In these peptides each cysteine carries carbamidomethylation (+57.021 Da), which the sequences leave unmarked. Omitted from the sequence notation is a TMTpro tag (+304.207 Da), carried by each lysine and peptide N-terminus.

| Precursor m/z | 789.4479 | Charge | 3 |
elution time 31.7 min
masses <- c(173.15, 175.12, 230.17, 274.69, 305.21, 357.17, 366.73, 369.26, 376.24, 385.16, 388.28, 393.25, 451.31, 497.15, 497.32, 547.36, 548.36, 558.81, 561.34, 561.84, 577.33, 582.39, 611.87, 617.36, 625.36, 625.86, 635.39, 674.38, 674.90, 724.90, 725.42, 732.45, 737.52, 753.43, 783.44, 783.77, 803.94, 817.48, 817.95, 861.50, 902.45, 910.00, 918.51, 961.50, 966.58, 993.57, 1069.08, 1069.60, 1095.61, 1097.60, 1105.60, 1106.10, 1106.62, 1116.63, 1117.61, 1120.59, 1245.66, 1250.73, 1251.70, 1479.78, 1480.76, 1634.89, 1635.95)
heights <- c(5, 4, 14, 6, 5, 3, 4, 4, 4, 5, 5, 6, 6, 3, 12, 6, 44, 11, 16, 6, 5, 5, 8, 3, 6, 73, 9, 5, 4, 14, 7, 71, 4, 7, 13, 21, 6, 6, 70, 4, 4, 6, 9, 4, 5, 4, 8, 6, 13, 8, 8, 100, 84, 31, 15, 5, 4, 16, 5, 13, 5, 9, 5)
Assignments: 274.69 y2++, 305.21 cleaved tag, 366.73 y4++, 369.26 b1++, 451.31 y1, 497.32 b3++, 548.36 y2, 558.81 y8++, 561.34 b4++, 617.36 b5-NH3++, 625.86 b5++, 635.39 y3, 674.38 b6++, 732.45 y4, 737.52 b1, 753.43 b8++, 783.44 parent-H2O+++, 783.77 parent-NH3+++, 817.95 b9++, 861.50 y5, 910.00 b11++, 918.51 y6, 1116.63 y8, 1245.66 y9, 1250.73 b5, 1634.89 b9
Peptide matches:
1. KQQQEPTGEPSPK (prob. 0.99)
Calculated monoisotopic mass: 2365.3423 Da | Error: -8.6 ppm | Share of listed intensity explained: 53% | Bond coverage: 11 of 12 | From protein: High mobility group protein HMGI-C (HMGA2, P52926) | Observed mass: 2365.322 Da | Residues the ladder does not order: none

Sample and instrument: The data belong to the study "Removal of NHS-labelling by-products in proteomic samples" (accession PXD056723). The study's record names Homo sapiens and Bos taurus. Conditions of this sample: strain: Expi293; material: cell line tryptic peptides; treatment: Tris quench. The protein sample was treated with trypsin for digestion. For these measurements the instrument was Orbitrap Ascend and fragmentation was done by HCD.